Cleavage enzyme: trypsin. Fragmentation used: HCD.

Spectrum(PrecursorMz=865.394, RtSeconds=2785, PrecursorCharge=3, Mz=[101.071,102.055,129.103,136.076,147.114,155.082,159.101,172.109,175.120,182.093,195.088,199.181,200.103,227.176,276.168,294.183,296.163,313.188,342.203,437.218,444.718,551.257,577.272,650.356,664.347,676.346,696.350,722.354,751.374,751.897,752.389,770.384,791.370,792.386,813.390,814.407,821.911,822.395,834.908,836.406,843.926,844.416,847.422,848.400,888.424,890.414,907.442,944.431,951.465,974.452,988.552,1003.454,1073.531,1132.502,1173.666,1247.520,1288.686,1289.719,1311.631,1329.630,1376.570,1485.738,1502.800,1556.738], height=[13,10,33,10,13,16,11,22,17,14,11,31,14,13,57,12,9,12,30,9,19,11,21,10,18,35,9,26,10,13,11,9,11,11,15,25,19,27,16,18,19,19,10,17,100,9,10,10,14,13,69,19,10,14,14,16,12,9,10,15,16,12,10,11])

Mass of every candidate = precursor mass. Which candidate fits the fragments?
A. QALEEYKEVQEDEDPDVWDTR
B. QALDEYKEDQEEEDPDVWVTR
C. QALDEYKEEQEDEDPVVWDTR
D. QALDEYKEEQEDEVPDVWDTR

QALEEYKEVQEDEDPDVWDTR, choice A. The b and y ions that match come to 13 for A, 5 for B, 7 for C and 10 for D.

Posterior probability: 99%
Peak annotations:
  888.424 y7
  276.168 y2
  676.346 y5
  172.109 a2
  577.272 y4
  844.416 b7-H2O
  1003.454 y8
  444.718 y7^2
  175.120 y1
  1376.570 y11
  1247.520 y10
  1329.630 b11-H2O
  200.103 b2
  1132.502 y9
  182.093 b2-H2O
  974.452 b8-NH3
  101.071 a1
  313.188 b3
  791.370 y6
  1073.531 b9-NH3
  102.055 imm(E)
  136.076 imm(Y)
  296.163 b3-NH3